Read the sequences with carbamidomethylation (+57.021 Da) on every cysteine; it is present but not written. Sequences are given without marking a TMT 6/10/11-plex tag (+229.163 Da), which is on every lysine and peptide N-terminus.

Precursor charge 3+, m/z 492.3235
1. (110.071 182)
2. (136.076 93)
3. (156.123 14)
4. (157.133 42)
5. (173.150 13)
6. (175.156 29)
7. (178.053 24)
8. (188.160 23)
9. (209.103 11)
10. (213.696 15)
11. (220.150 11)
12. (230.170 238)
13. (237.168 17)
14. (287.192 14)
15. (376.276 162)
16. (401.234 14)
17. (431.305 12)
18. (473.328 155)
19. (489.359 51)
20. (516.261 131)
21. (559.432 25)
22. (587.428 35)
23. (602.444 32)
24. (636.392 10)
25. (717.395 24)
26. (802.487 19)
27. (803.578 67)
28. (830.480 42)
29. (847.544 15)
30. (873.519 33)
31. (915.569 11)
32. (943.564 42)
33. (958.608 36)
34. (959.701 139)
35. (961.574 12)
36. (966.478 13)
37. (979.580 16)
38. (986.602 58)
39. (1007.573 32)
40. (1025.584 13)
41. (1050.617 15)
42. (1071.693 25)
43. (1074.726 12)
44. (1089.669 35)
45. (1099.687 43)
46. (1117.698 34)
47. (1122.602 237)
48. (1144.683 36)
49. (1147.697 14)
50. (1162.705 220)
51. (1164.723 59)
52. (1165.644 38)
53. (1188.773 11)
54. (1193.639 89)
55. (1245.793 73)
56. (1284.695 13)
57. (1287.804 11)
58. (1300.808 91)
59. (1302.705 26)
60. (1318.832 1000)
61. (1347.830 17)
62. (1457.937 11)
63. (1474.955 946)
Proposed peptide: GNDKLIK, probability 90%
Elemental formula: C58[13C]12H122N13[15N]3O17 | Monoisotopic mass: 1473.9487 Da | Mass error: -0.1 ppm | Intensity explained: 39% | Bonds covered: 6 of 6 | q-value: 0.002 | Organism: Homo sapiens | Observed mass: 1473.949 Da | Termini: one end was not made by the enzyme
Assigned peaks: y1 = 376.276; y2 = 489.359; y3 = 602.444; y4 = 959.701; y5 = 1074.726; y6 = 1188.773; b1 = 287.192; b2 = 401.234; b3 = 516.261; b4 = 873.519; b5 = 986.602; b6 = 1099.687; a5 = 958.608; a6 = 1071.693; p = 1474.955; cleaved tag = 230.170

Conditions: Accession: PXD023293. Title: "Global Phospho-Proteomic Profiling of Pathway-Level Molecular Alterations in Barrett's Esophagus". Species: Homo sapiens. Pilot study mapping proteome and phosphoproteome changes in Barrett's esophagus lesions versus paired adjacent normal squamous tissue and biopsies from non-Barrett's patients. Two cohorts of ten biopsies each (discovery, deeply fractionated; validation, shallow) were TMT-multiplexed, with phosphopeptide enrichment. Experimental condition: material: esophageal biopsy; multiplexed: Barrett's esophagus, paired adjacent normal and non-Barrett's control biopsies. Digestion of the proteins employed trypsin. Instrument used: Q Exactive HF-X. Where isotope peaks gave a fragment's charge, it was converted to its singly charged m/z.